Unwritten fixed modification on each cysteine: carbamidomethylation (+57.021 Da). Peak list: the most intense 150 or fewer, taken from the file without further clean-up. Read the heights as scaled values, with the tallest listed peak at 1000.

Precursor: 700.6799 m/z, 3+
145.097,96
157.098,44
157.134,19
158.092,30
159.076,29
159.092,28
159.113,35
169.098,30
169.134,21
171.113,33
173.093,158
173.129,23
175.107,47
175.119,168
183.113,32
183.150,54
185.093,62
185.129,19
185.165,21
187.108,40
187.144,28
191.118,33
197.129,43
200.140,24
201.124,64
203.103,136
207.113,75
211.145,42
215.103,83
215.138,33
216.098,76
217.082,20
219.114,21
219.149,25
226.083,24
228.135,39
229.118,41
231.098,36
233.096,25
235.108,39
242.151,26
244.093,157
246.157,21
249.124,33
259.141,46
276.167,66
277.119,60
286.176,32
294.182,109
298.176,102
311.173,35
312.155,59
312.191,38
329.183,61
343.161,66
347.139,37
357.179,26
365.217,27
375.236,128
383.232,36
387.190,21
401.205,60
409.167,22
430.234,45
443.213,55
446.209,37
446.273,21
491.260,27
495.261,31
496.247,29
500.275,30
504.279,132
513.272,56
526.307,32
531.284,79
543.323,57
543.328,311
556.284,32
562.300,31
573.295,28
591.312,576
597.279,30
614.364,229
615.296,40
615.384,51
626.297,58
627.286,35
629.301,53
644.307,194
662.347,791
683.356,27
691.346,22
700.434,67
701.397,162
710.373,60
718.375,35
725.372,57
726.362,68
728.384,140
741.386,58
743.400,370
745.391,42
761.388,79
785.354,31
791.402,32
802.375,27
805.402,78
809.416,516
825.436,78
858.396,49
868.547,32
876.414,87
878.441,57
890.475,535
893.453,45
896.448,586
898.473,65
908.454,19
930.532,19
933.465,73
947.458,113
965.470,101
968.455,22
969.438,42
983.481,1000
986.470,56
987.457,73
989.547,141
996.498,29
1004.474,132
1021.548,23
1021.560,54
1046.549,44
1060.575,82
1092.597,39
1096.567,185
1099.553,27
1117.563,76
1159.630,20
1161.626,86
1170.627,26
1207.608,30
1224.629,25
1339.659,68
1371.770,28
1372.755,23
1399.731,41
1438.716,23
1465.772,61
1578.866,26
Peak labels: 175.119 y1 +R | 276.167 y2 +T | 375.236 y3 +V | 504.279 y4 +E | 591.312 y5 +S | 662.347 y6 +A | 809.416 y7 +F | 896.448 y8 +S | 983.481 y9 +S | 1096.567 y10 +L | 1224.629 y11 +Q | 1339.659 y12 +D | 203.103 b2 +TT | 430.234 b4 +IN | 531.284 b5 +T | 761.388 b7 +MV | 876.414 b8 +D | 1004.474 b9 +Q | 1117.563 b10 +L | 158.092 y1-NH3 | 259.141 y2-NH3 | 573.295 y5-H2O | 791.402 y7-H2O | 878.441 y8-H2O | 965.470 y9-H2O | 1207.608 y11-NH3 | 185.093 b2-H2O | 298.176 b3-H2O | 513.272 b5-H2O | 644.307 b6-H2O | 858.396 b8-H2O | 986.470 b9-H2O | 987.457 b9-NH3 | 1099.553 b10-H2O | 175.107 a2 | 159.076 int. AS | 173.129 int. LS-CO | 183.113 int. LS-H2O | 187.108 int. VD-CO | 187.144 int. TI-CO | 191.118 int. FA-CO | 197.129 int. TI-H2O | 200.140 int. IN-CO | 201.124 int. LS | 207.113 int. SF-CO | 215.103 int. VD | 215.138 int. TI | 216.098 int. NT | 217.082 int. SE | 219.114 int. FA | 228.135 int. IN | 229.118 int. EV | 233.096 int. TM | 235.108 int. SF | 242.151 int. QL | 244.093 int. DQ | 311.173 int. TIN-H2O | 329.183 int. TIN | 343.161 int. VDQ | 347.139 int. NTM | 357.179 int. DQL | 387.190 int. ASEV | 446.209 int. NTMV
Putative IDs:
- TTINTMVDQLSSFASEVTR: very high
Modified residues: none
Molecular formula: C88H146N24O33S
Intensity explained: 57%
Taxon: Streptomyces rimosus
Neutral mass: 2099.018 Da
Order not shown by the fragments: I3-N4, M6-V7

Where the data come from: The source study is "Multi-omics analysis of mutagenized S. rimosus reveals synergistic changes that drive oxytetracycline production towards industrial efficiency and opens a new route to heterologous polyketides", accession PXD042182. The biological source of the sample is Streptomyces rimosus subsp. rimosus. The sample: material: cells. Protease: trypsin. What were the spectra measured on? Q Exactive HF. The software merged each recognised isotope cluster into one peak at charge 1.